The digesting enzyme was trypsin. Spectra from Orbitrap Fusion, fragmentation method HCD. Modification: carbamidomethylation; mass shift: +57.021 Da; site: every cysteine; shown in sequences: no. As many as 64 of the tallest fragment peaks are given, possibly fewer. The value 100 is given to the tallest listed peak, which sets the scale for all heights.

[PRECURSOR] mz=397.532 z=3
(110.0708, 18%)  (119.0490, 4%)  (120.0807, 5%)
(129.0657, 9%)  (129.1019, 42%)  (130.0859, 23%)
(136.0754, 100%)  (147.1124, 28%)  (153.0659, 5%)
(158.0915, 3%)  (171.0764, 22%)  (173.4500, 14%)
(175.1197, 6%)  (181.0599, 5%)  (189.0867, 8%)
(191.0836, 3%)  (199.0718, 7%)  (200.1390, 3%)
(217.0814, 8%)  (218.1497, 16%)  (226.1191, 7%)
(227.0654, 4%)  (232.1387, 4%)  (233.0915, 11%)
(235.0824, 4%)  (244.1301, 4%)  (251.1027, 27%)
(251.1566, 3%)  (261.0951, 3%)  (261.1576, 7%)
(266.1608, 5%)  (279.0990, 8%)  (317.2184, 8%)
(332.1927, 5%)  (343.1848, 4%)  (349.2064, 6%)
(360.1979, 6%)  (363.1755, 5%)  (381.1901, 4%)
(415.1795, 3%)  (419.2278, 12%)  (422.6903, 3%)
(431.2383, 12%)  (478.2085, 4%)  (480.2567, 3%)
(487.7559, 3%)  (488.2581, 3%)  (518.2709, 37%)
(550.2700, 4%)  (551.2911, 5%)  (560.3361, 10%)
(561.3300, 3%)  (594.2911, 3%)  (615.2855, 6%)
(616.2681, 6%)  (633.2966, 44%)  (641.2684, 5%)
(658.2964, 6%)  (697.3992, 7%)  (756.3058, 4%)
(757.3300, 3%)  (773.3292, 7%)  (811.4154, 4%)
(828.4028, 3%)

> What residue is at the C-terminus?
K, lysine.

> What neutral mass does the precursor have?
It comes to 1189.574 Da, via (m/z − 1.00728) × 3.

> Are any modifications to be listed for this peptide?
None.

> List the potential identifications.
TDYNHKDVAK
Estimated confidence: confident

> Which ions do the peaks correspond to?
110.07 immonium H, 129.10 y1-18, 130.09 y1-17, 136.08 immonium Y, 147.11 y1, 189.09 a2, 199.07 b2-18, 200.14 y2-18, 217.08 b2, 218.15 y2, 317.22 y3, 349.21 y6(2+), 381.19 internal HKD, 480.26 internal HKDV, 487.76 y8(2+), 488.26 y8(2+)+i, 560.34 y5, 697.40 y6

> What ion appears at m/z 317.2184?
mz=317.2184; ion=y3; description=the last 3 residues (VAK), charge 1+

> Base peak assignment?
That's immonium Y at m/z 136.0754, in other words the immonium ion of tyrosine.

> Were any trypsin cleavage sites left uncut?
1 altogether: after K6.

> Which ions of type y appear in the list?
y1, y2, y3, y5, y6 and y8.